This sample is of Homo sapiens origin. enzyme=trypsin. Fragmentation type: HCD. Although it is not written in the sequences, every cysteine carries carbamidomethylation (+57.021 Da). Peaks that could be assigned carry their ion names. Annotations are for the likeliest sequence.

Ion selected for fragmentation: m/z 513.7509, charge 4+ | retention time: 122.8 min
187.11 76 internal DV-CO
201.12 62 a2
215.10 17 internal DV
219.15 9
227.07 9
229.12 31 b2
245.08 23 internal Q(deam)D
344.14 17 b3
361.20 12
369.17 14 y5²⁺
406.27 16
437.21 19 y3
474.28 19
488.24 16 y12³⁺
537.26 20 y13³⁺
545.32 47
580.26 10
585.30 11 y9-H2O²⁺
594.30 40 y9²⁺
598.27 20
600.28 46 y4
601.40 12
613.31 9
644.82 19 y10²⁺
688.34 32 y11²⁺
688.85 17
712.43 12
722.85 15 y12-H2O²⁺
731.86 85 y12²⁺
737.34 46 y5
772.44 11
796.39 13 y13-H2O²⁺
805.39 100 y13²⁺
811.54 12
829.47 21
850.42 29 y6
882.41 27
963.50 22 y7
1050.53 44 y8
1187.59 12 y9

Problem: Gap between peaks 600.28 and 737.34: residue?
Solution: They sit 137.06 apart, and that matches histidine (H) (residue mass 137.06).

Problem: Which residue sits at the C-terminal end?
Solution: R, arginine.

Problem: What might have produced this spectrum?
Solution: VQ(deam)DVFSSTHSLLHYFDR, near certain, 99%

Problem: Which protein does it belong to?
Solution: Anaphase-promoting complex subunit 5 (ANAPC5, Q9UJX4), residues 264 to 280.

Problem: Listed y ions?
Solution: y3, y4, y5, y6, y7, y8, y9, y10, y11, y12 and y13.

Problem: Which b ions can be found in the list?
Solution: b2 and b3.